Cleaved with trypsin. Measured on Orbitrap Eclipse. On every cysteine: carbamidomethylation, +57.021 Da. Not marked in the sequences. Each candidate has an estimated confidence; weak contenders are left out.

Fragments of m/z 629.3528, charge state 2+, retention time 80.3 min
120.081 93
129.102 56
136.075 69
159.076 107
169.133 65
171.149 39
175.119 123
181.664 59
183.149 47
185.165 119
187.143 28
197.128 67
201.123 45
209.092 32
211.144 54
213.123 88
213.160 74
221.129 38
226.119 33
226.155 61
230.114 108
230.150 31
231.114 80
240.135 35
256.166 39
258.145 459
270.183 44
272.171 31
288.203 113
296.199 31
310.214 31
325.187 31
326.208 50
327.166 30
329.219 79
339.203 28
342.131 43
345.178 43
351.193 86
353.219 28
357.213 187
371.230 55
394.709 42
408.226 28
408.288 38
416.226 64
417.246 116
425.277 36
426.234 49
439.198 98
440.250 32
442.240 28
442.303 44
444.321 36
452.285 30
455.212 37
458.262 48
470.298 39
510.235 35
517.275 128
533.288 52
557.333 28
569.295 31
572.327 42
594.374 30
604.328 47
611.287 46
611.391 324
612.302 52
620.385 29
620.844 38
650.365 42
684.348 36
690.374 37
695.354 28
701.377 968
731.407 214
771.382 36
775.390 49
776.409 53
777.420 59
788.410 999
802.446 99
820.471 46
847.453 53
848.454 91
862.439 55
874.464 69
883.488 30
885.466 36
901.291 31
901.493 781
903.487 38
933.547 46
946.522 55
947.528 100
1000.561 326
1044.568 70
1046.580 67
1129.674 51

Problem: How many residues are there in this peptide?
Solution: Peptide length = 13 residues.

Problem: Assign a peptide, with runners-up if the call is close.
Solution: TGVVLSPAGGMLR
Assignment confidence: firm
Close rivals: none in contention

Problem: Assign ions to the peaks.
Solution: 175.119 y1; 288.203 y2; 533.288 y5; 604.328 y6; 701.377 y7; 351.193 y7²⁺; 788.410 y8; 394.709 y8²⁺; 901.493 y9; 1000.561 y10; 159.076 b2; 258.145 b3; 357.213 b4; 470.298 b5; 557.333 b6; 684.348 y7-NH3; 771.382 y8-NH3; 883.488 y9-H2O; 442.240 y9-H2O²⁺; 240.135 b3-H2O; 339.203 b4-H2O; 452.285 b5-H2O; 230.150 a3; 329.219 a4; 442.303 a5; 620.844 parent-NH3²⁺; 185.165 internal-VL-CO; 201.123 internal-LS; 213.160 internal-VL; 226.119 internal-PAG; 256.166 internal-GVV

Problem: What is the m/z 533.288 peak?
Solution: At m/z 533.288: y5, corresponding to the last 5 residues (GGMLR), charge 1+.

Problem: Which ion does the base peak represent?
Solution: m/z 788.410 corresponds to y8, i.e. the last 8 residues (SPAGGMLR), charge 1+.